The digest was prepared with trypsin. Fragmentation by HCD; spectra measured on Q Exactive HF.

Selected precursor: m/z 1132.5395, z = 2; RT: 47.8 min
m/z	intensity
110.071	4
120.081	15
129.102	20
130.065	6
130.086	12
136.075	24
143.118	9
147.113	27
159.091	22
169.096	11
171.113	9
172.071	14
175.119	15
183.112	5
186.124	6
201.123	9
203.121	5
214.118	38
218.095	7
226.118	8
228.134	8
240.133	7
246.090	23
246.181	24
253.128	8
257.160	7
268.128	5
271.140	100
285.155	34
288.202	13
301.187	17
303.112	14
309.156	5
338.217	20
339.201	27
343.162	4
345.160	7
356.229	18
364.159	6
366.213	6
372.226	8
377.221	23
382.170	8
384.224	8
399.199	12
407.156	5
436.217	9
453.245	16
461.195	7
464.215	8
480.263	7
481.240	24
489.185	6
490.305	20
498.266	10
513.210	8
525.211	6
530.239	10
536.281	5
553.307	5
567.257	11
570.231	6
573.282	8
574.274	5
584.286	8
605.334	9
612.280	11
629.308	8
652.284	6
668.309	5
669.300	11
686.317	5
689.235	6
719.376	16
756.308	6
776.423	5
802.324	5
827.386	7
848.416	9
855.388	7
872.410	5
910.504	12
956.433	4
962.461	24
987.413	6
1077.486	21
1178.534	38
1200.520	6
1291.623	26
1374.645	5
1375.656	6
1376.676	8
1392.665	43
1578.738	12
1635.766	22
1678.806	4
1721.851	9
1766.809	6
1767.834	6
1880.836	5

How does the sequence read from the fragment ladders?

Precursor neutral mass is 2263.064 Da (m/z 1132.5395, charge state 2+).

y-ion ladder, read starting at the C-terminus, from H2O plus a proton (19.018):
y1 147.113: +128.095 = K
y2 246.181: +99.068 = V
y3 377.221: +131.040 = M
y4 490.305: +113.084 = L/I
y5 605.334: +115.029 = D
y6 719.376: +114.042 = N
y7 848.416: +129.040 = E
y8 962.461: +114.045 = N
y9 1077.486: +115.025 = D
y10 1178.534: +101.048 = T
y11 1291.623: +113.089 = L/I
y12 1392.665: +101.042 = T
y13 1578.738: +186.073 = W
y14 1635.766: +57.028 = G
y15 1766.809: +131.043 = M
y16 1880.836: +114.027 = N
The gap from the last y ion to the whole peptide (MH+) is 383.24, which corresponds to a gap of unknown composition

For the b series, read from the N-terminus and start from a proton (1.007):
b2 214.118: +213.111 = possibly G + R, or N + V (order not shown)
b3 271.140: +57.022 = G
b4 384.224: +113.084 = L/I
b5 498.266: +114.042 = N
b6 629.308: +131.042 = M
b8 872.410: +243.102 = possibly D + K, or D + Q, or E + N, or G + W (order not shown)

Reading, N- to C-terminus: [213.111]GLNMGWTLTDNENDLMVK (unresolved stretches are given as masses). Any L could be I.

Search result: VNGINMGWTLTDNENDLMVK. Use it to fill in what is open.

VN weighs 213.111, for the gap of 213.111.
Peptide mass: 2263.061 Da (calculated).

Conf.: 99%
Explained peaks:
147.113	y(1)
246.181	y(2)
377.221	y(3)
490.305	y(4)
605.334	y(5)
719.376	y(6)
848.416	y(7)
962.461	y(8)
1077.486	y(9)
1178.534	y(10)
1291.623	y(11)
1392.665	y(12)
1578.738	y(13)
1635.766	y(14)
1766.809	y(15)
1880.836	y(16)
214.118	b(2)
271.140	b(3)
384.224	b(4)
498.266	b(5)
629.308	b(6)
872.410	b(8)
129.102	y(1)-H2O
130.086	y(1)-NH3
1374.645	y(12)-H2O
253.128	b(3)-H2O
366.213	b(4)-H2O
481.240	b(5)-NH3
612.280	b(6)-NH3
669.300	b(7)-NH3
855.388	b(8)-NH3
956.433	b(9)-NH3
186.124	a(2)
356.229	a(4)
143.118	int. GI-CO
171.113	int. GI
172.071	int. NG
218.095	int. NM-CO
228.134	int. IN
246.090	int. NM
285.155	int. NGI
303.112	int. NMG
343.162	int. NDL
399.199	int. NGIN
159.091	imm. W
1375.656	y(12)-H2O isotope